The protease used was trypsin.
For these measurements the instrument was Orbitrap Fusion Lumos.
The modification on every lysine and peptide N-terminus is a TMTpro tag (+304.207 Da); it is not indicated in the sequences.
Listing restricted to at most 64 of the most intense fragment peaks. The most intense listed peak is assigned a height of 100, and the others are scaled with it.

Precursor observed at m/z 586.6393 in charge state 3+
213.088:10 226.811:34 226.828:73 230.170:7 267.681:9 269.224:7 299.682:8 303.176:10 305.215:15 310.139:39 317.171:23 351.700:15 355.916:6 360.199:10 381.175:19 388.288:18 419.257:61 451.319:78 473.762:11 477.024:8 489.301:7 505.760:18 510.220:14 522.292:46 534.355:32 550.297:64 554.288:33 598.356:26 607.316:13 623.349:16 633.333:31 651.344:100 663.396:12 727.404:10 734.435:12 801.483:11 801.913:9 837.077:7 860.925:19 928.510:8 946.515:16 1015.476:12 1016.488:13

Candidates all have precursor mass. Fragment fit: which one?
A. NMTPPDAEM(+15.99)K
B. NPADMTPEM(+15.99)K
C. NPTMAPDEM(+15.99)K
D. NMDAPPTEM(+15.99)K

A = NMTPPDAEM(+15.99)K.

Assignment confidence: high
Labelled peaks: 213.088 (int(PD)), 267.681 (y2-CH4SO++), 299.682 (y2++), 305.215 (intact tag), 310.139 (int(PPD)), 381.175 (int(PPDA)), 419.257 (b1+), 451.319 (y1+), 473.762 (y6-CH4SO++), 505.760 (y6++), 510.220 (int(PPDAE)), 522.292 (y7-CH4SO++), 534.355 (y2-CH4SO+), 550.297 (b2+), 554.288 (y7++), 598.356 (y2+), 623.349 (a3+), 633.333 (b3-H2O+), 651.344 (b3+), 663.396 (y3-CH4SO+), 727.404 (y3+), 734.435 (y4-CH4SO+), 946.515 (y6-CH4SO+)